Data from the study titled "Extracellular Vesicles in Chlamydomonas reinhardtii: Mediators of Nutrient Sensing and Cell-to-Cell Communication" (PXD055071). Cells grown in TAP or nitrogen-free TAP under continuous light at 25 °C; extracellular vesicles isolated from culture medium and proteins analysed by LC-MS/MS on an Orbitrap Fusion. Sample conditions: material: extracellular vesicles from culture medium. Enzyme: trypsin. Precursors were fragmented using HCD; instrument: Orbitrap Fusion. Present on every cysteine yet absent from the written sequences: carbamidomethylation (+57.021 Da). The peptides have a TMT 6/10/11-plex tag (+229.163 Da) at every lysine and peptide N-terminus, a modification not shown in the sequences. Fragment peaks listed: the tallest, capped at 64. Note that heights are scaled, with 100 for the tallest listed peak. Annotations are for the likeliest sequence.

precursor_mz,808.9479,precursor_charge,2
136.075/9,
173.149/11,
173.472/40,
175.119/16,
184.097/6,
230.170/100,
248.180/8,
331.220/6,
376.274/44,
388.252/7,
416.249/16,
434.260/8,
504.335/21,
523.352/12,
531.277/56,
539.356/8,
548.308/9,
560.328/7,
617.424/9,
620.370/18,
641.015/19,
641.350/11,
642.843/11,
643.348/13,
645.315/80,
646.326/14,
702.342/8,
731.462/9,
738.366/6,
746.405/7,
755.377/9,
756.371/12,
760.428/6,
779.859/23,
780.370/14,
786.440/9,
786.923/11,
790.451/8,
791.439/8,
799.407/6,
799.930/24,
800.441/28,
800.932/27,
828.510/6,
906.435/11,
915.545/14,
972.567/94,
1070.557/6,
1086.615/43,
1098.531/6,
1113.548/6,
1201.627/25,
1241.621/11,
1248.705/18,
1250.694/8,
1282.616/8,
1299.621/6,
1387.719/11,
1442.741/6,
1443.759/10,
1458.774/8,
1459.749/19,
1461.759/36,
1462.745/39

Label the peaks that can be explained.
whole tag 230.170, y(7) 972.567, b(3) 645.315, b(2) 531.277, y(1) 376.274, y(8) 1086.615, p-17^2 800.441, y(9) 1201.627, p-18^2 799.930, y(2) 504.335, b(1) 416.249, y(6) 915.545, b(9) 1241.621, y(3) 617.424, y(4) 731.462, b(4) 702.342, a(1) 388.252, b(5) 799.407, b(8) 1113.548

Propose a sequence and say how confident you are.
WN(deam)NGPSNLQK (prob. 95%) or WNN(deam)GPSNLQK (prob. 5%)
The doubt is over which residue is modified.

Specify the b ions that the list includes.
b1, b2, b3, b4, b5, b8 and b9.

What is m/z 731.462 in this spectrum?
The ion observed at m/z 731.462 is y(4). It represents the last 4 residues (NLQK), charge 1+.

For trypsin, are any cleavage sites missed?
Zero missed sites.